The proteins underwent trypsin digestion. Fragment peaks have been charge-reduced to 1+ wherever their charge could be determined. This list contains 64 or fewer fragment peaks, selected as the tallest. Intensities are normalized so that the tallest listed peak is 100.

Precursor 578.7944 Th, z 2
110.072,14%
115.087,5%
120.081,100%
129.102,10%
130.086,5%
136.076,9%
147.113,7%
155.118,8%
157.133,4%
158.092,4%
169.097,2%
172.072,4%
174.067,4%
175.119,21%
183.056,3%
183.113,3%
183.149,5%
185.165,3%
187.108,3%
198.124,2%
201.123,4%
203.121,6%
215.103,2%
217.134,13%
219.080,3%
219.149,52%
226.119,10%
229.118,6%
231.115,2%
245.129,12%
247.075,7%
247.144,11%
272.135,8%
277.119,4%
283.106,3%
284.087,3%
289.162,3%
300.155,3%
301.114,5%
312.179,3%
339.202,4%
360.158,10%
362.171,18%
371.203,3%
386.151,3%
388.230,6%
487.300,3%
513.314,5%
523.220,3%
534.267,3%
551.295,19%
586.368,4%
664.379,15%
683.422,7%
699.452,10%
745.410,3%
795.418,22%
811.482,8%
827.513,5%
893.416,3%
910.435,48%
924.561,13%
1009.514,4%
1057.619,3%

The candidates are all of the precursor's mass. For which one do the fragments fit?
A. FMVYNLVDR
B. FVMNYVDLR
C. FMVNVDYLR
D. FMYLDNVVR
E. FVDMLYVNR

E, sequence FVDMLYVNR. Count the b and y ions that match: 2 for A, 4 for B, 2 for C, 3 for D and 9 for E.

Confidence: 99%
Peak assignments:
120.081,immonium F
136.076,immonium Y
158.092,y1-NH3
175.119,y1
187.108,VD-CO internal
215.103,VD internal
219.080,DM-CO internal
219.149,a2
247.075,DM internal
247.144,b2
272.135,y2-NH3
289.162,y2
360.158,DML internal
362.171,b3
371.203,y3-NH3
388.230,y3
523.220,DMLY internal
534.267,y4-NH3
551.295,y4
664.379,y5
795.418,y6
893.416,y7-NH3
1009.514,y8